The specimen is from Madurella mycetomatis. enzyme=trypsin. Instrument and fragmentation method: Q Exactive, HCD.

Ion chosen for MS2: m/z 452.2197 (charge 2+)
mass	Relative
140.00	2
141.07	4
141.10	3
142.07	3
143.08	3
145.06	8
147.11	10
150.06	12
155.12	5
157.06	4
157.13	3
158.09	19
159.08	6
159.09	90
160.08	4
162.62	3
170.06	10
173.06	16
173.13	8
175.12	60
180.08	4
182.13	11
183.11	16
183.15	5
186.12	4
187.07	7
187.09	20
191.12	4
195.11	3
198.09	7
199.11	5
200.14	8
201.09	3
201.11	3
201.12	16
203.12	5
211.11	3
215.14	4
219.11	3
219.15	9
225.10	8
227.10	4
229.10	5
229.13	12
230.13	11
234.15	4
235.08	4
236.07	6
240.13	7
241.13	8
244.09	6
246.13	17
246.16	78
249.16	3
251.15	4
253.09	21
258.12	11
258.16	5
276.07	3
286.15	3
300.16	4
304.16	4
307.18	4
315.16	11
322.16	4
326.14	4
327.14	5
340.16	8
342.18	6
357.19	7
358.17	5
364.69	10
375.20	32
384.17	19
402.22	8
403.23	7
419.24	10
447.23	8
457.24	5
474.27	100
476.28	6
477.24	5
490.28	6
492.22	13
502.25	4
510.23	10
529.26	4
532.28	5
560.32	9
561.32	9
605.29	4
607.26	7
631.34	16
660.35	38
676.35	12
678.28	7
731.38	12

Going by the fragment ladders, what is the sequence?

Precursor (2+) at m/z 452.2197: neutral mass 902.425 Da.

y-ion ladder, read starting at the C-terminus, from H2O plus a proton (19.018):
y1 175.12: +156.10 = R
y2 246.16: +71.04 = A
y3 375.20: +129.04 = E
y4 474.27: +99.07 = V
y5 660.35: +186.08 = W
y6 731.38: +71.03 = A
Delta mass, final y ion to intact peptide (MH+): 172.05 = a gap, perhaps D + G

b-ion ladder, read starting at the N-terminus, from a single proton (1.007):
b2 173.06: +172.05 = a gap, perhaps D + G
b3 244.09: +71.03 = A

The steps fix [172.05]AWVEAR, where a mass stands for residues that they leave open.

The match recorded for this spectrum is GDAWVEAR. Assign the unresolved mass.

- GD: calculated 172.048, observed 172.05
Peptide mass: 902.425 Da (calculated).

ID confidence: secure, 99%
Peak annotations:
145.06 a2
158.09 y1-NH3
159.08 int. DA-CO
159.09 immonium W
173.06 b2
175.12 y1
187.07 int. DA
201.09 int. EA
229.13 y2-NH3
230.13 int. AW-CO
244.09 b3
246.16 y2
258.12 int. AW
300.16 int. VEA
322.16 y5-NH3²⁺
357.19 y3-H2O
358.17 y3-NH3
375.20 y3
457.24 y4-NH3
474.27 y4
660.35 y5
731.38 y6